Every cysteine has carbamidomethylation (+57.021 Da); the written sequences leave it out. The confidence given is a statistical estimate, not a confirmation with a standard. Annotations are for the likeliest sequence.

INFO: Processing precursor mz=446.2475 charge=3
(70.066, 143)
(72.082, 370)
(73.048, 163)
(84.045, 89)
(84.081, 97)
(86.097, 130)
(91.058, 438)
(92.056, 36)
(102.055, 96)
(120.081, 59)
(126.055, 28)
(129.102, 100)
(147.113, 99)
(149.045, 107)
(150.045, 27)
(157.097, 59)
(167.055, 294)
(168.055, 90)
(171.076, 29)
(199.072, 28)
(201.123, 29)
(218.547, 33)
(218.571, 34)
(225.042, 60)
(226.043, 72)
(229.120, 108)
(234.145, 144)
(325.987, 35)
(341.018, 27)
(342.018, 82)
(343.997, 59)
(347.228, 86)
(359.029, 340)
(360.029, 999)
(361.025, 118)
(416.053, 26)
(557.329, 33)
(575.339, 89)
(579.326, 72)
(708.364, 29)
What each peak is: none
First choice: no reliable match

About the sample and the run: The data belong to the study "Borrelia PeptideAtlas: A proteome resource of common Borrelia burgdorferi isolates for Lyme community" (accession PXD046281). organism=Borreliella burgdorferi. Recorded for this sample: strain: B31-5A4; method: Q Exactive.